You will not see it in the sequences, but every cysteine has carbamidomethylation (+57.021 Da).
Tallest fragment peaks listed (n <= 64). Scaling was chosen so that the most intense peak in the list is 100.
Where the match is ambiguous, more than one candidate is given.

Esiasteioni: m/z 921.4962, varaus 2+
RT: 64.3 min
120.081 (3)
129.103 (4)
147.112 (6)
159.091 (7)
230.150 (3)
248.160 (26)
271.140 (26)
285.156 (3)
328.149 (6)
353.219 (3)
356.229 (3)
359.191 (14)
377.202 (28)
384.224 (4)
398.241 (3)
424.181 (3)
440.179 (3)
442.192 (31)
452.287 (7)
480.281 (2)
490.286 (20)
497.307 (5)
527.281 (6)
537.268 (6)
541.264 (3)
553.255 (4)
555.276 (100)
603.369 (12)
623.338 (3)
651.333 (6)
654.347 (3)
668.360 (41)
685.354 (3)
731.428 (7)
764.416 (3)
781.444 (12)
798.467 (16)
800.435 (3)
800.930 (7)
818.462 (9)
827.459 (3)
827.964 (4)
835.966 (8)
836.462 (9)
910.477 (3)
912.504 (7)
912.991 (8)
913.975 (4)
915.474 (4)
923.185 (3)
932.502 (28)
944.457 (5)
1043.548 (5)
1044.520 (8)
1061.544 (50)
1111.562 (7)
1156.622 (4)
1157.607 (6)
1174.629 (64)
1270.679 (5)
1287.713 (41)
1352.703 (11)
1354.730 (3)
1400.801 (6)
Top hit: (+42.01)-EVGNLLLENSQLLETK
Confidence: 99%
Formula: C80H136N20O29
Calculated mass: 1840.9782 Da
Precursor mass error: -0.2 ppm
Matched intensity: 85%
Bonds covered: 14 of 15
Order taken from the database: V2-G3
Peak assignments: 129.103 (y1-H2O), 147.112 (y1), 230.150 (y2-H2O), 248.160 (y2), 271.140 (internal VGN), 285.156 (internal GNL), 328.149 (b3), 359.191 (y3-H2O), 377.202 (y3), 384.224 (internal VGNL), 398.241 (internal GNLL), 424.181 (b4-H2O), 442.192 (b4), 490.286 (y4), 527.281 (a5), 537.268 (b5-H2O), 555.276 (b5), 603.369 (y5), 651.333 (b6-NH3), 668.360 (b6), 731.428 (y6), 764.416 (b7-NH3), 781.444 (b7), 818.462 (y7), 827.459 (y15-NH3^2), 827.964 (y15-NH3^2 isotope), 835.966 (y15^2), 836.462 (y15^2 isotope), 915.474 (y8-NH3), 932.502 (y8), 1044.520 (y9-NH3), 1061.544 (y9), 1111.562 (b10), 1156.622 (y10-H2O), 1157.607 (y10-NH3), 1174.629 (y10), 1270.679 (y11-NH3), 1287.713 (y11), 1352.703 (b12), 1400.801 (y12)

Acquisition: The origin of the sample is Homo sapiens. For digestion, trypsin was used. Fragmentation mode: HCD.